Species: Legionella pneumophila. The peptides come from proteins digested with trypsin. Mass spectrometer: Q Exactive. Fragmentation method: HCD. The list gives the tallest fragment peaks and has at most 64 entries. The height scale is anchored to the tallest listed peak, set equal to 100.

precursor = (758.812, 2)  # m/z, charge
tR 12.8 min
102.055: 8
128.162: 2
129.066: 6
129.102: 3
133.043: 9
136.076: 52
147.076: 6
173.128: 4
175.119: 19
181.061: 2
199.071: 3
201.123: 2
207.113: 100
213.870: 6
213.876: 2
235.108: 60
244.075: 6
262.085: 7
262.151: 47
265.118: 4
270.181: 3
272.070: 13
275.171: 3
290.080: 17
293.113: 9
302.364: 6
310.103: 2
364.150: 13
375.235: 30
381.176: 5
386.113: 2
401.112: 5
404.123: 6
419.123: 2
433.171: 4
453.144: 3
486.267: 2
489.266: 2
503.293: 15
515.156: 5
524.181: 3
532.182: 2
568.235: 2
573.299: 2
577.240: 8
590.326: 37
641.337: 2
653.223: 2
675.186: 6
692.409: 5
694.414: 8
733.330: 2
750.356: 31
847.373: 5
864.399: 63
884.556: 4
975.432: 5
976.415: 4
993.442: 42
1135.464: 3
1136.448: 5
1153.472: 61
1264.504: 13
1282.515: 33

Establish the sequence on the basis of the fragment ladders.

With a charge of 2+, the precursor at m/z 758.812 amounts to 1515.609 Da as a neutral molecule.

y ladder from the C-terminus, baseline water + proton = 19.018:
y1 175.119: +156.101 = R
y2 262.151: +87.032 = S
y3 375.235: +113.084 = L/I
y4 503.293: +128.058 = Q
y5 590.326: +87.033 = S
y6 750.356: +160.030 = C(+57.02)
y7 864.399: +114.043 = N
y8 993.442: +129.043 = E
y9 1153.472: +160.030 = C(+57.02)
y10 1282.515: +129.043 = E
Difference between MH+ and the last y ion: 234.10 = a gap that fits A + Y, or F + S, or H + P (order open)

Here is the b series, read from the N-terminus and starting from a proton (1.007):
b2 235.108: +234.101 = a gap that fits A + Y, or F + S, or H + P (order open)
b3 364.150: +129.042 = E
b4 524.181: +160.031 = C(+57.02)
b5 653.223: +129.042 = E

So far the sequence reads <gap 234.101>EC(+57.02)ENC(+57.02)SQLSR, with masses in place of the unread parts. Read L as L or I.

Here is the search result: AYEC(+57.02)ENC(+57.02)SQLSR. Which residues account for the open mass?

- AY: calculated 234.100, observed 234.101
Calculated mass 1515.608 Da; observed 1515.609 Da.

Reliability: confident, 99%
Annotation: [(175.119, "y1 +R"), (262.151, "y2 +S"), (375.235, "y3 +L"), (503.293, "y4 +Q"), (590.326, "y5 +S"), (750.356, "y6 +C(+57.02)"), (864.399, "y7 +N"), (993.442, "y8 +E"), (1153.472, "y9 +C(+57.02)"), (577.240, "y9^2+"), (1282.515, "y10 +E"), (235.108, "b2 +AY"), (364.150, "b3 +E"), (524.181, "b4 +C(+57.02)"), (653.223, "b5 +E"), (486.267, "y4-NH3"), (573.299, "y5-NH3"), (733.330, "y6-NH3"), (847.373, "y7-NH3"), (975.432, "y8-H2O"), (976.415, "y8-NH3"), (1135.464, "y9-H2O"), (1136.448, "y9-NH3"), (568.235, "y9-H2O^2+"), (1264.504, "y10-H2O"), (207.113, "a2"), (173.128, "int(LS-CO)"), (201.123, "int(LS)"), (262.085, "int(EC(+57.02)-CO)"), (265.118, "int(YE-CO)"), (272.070, "int(EC(+57.02)-H2O)"), (290.080, "int(EC(+57.02))"), (293.113, "int(YE)"), (386.113, "int(C(+57.02)EN-H2O)"), (401.112, "int(EC(+57.02)E-H2O)"), (404.123, "int(C(+57.02)EN)"), (419.123, "int(EC(+57.02)E)"), (453.144, "int(YEC(+57.02))"), (102.055, "E immonium"), (133.043, "C(cam) immonium"), (136.076, "Y immonium")]